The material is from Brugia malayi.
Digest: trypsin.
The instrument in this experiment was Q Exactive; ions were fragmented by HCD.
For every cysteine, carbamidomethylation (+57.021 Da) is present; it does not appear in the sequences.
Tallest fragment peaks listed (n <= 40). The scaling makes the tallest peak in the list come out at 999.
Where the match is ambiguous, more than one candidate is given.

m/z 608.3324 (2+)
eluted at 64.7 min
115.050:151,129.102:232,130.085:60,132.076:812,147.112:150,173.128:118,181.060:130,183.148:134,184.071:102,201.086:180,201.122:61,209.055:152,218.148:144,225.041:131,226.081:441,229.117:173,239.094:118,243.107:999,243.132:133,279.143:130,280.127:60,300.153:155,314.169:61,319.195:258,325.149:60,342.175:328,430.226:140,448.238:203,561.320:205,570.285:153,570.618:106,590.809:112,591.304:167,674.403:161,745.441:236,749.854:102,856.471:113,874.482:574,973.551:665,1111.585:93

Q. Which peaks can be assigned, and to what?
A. y1-H2O = 129.102 | y1-NH3 = 130.085 | y1 = 147.112 | int EA = 201.086 | y2-NH3 = 201.122 | y2 = 218.148 | b2-NH3 = 226.081 | int VE = 229.117 | b2 = 243.107 | int IE = 243.132 | int VEA = 300.153 | int EAL = 314.169 | y3 = 319.195 | b3-NH3 = 325.149 | b3 = 342.175 | y4-H2O = 430.226 | y4 = 448.238 | y5 = 561.320 | y6 = 674.403 | y7 = 745.441 | y8-H2O = 856.471 | y8 = 874.482 | y9 = 973.551

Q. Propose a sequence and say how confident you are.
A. NQVEALIETAK (0.99)

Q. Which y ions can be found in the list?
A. y1, y2, y3, y4, y5, y6, y7, y8 and y9.

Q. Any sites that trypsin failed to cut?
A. Missed cleavages: none.